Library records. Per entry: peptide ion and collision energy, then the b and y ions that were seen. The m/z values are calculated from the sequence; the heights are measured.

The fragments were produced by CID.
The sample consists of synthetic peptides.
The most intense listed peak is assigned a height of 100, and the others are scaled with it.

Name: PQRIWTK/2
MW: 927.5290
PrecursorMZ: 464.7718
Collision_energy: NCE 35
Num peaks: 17
147.113 24 y1
226.119 15 b2
248.156 39 b4++
248.160 39 y2
274.166 1 y4++
341.195 20 b5++
352.216 3 y5++
382.220 53 b3
391.719 49 b6++
416.245 27 y6++
434.240 67 y3
495.304 32 b4
547.324 18 y4
681.383 100 b5
703.425 31 y5
782.431 84 b6
831.484 24 y6

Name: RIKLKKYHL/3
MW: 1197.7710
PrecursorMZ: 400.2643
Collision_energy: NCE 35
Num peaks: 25
132.102 10 y1
135.600 1 b2++
199.647 1 b3++
216.616 1 y3++
256.189 9 b4++
269.161 8 y2
270.192 5 b2
280.663 1 y4++
320.237 40 b5++
344.711 14 y5++
384.284 9 b6++
398.287 1 b3
401.253 1 y6++
432.224 8 y3
465.816 8 b7++
511.371 14 b4
521.842 2 y8++
534.345 100 b8++
560.319 21 y4
639.466 7 b5
688.414 7 y5
767.561 3 b6
801.498 1 y6
929.593 1 y7
930.625 3 b7

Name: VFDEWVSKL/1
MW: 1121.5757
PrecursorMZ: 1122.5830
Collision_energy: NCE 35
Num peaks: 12
347.229 8 y3
362.171 11 b3
446.297 24 y4
491.214 16 b4
632.377 67 y5
677.293 96 b5
761.419 44 y6
776.361 100 b6
863.393 27 b7
876.446 14 y7
991.488 35 b8
1023.515 3 y8

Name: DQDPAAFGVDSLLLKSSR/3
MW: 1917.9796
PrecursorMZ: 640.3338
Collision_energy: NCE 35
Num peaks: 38
239.143 1 y4++
244.093 6 b2
262.151 1 y2
295.685 1 y5++
349.183 1 y3
352.227 1 y6++
359.120 9 b3
452.285 1 y8++
456.173 1 b4
477.278 1 y4
509.798 1 y9++
527.210 1 b5
559.332 4 y10++
587.843 10 y11++
590.362 1 y5
598.247 3 b6
661.377 12 y12++
696.896 6 y13++
703.446 1 y6
732.414 5 y14++
745.315 2 b7
780.941 100 y15++
785.909 1 b15++
802.337 1 b8
816.530 1 y7
829.425 2 b16++
838.454 94 y16++
872.941 1 b17++
901.405 1 b9
902.484 1 y17++
903.562 1 y8
1016.432 1 b10
1018.589 1 y9
1103.464 1 b11
1117.658 1 y10
1174.679 1 y11
1216.548 1 b12
1442.716 1 b14

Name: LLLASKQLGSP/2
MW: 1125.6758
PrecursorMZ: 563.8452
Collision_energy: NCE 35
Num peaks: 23
203.103 10 y2
227.175 26 b2
260.124 8 y3
340.259 18 b3
373.208 4 y4
377.745 2 b7++
411.297 17 b4
434.287 3 b8++
450.761 23 y9++
462.797 8 b9++
498.329 15 b5
501.267 8 y5
506.314 57 b10++
626.424 4 b6
629.362 9 y6
716.394 33 y7
754.482 6 b7
787.431 30 y8
867.566 34 b8
900.515 34 y9
924.588 24 b9
1011.620 100 b10
1013.599 1 y10

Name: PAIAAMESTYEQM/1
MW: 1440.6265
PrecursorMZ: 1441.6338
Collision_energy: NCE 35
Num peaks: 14
424.255 2 b5
555.296 12 b6
570.223 3 y4
684.339 24 b7
771.371 16 b8
872.418 14 b9
887.345 11 y7
1018.386 16 y8
1035.482 21 b10
1089.423 5 y9
1160.460 4 y10
1164.524 75 b11
1273.544 3 y11
1292.583 100 b12

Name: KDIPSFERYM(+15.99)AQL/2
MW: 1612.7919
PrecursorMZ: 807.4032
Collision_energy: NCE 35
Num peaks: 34
244.129 7 b2
260.160 1 y2
331.198 1 y3
357.213 27 b3
399.202 1 y6++
409.208 1 b7++
454.266 1 b4
478.233 1 y4
487.259 1 b8++
537.258 1 y8++
541.298 2 b5
568.790 1 b9++
580.774 1 y9++
629.300 16 y10++
641.296 2 y5
642.308 5 b10++
677.827 9 b11++
685.842 16 y11++
688.366 4 b6
741.856 65 b12++
743.356 4 y12++
797.397 9 y6
817.409 6 b7
926.440 9 y7
973.510 5 b8
1073.508 7 y8
1136.573 5 b9
1160.541 9 y9
1257.593 100 y10
1283.609 5 b10
1354.646 6 b11
1370.677 19 y11
1482.705 1 b12
1485.704 12 y12

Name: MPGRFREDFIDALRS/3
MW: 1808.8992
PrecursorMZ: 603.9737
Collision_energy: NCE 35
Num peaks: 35
188.121 1 y3++
229.101 2 b2
262.151 1 y2
281.153 1 y5++
286.122 1 b3
295.149 1 b5++
337.695 1 y6++
373.200 4 b6++
375.235 1 y3
411.229 4 y7++
437.721 7 b7++
442.223 3 b4
446.272 44 y4
495.235 100 b8++
533.264 2 y9++
561.299 14 y5
589.292 2 b5
611.315 2 y10++
625.311 2 b10++
674.383 15 y6
682.824 77 b11++
684.849 9 y11++
718.343 9 b12++
745.393 2 b6
774.885 8 b13++
791.410 2 y13++
821.452 48 y7
839.937 1 y14++
874.435 1 b7
936.479 3 y8
989.462 2 b8
1065.521 1 y9
1136.531 1 b9
1221.622 1 y10
1249.615 1 b10

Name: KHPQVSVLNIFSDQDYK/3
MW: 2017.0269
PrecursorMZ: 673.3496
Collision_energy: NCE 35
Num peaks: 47
213.105 1 y3++
246.140 1 b4++
266.161 2 b2
277.134 1 y4++
295.674 1 b5++
310.176 8 y2
339.190 1 b6++
363.214 1 b3
378.164 1 y6++
388.724 4 b7++
425.203 4 y3
445.266 11 b8++
451.698 4 y7++
491.272 3 b4
502.288 29 b9++
508.240 14 y8++
553.262 6 y4
558.830 100 b10++
565.262 14 y9++
590.341 5 b5
621.804 5 y10++
632.364 49 b11++
668.289 2 y5
675.880 1 b12++
677.373 1 b6
714.854 3 y12++
733.394 6 b13++
755.321 38 y6
764.388 2 y13++
776.441 8 b7
797.423 7 b14++
828.417 2 y14++
854.936 19 b15++
876.944 20 y15++
889.525 9 b8
902.389 74 y7
945.473 4 y16++
1003.568 7 b9
1015.473 11 y8
1116.652 4 b10
1129.516 12 y9
1242.600 1 y10
1263.721 1 b11
1341.668 1 y11
1428.701 1 y12
1527.769 1 y13
1655.828 1 y14

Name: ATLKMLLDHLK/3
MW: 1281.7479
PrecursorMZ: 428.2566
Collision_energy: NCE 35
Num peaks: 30
147.113 3 y1
173.092 12 b2
199.132 9 y3++
256.645 4 y4++
260.197 5 y2
273.159 2 b5++
286.176 1 b3
313.187 16 y5++
329.701 2 b6++
369.729 3 y6++
386.243 3 b7++
397.256 14 y3
414.271 5 b4
435.249 4 y7++
443.757 1 b8++
499.297 25 y8++
512.283 66 y4
512.286 66 b9++
545.312 12 b5
555.839 100 y9++
568.828 10 b10++
606.363 48 y10++
625.367 28 y5
658.396 33 b6
738.451 9 y6
771.480 2 b7
869.491 9 y7
886.507 3 b8
997.586 1 y8
1023.566 1 b9

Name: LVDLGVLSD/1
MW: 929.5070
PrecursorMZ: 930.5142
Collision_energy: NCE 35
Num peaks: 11
328.187 3 b3
334.161 2 y3
433.229 1 y4
441.271 3 b4
490.251 7 y5
498.292 30 b5
597.361 68 b6
603.335 11 y6
710.445 100 b7
718.362 15 y7
797.477 58 b8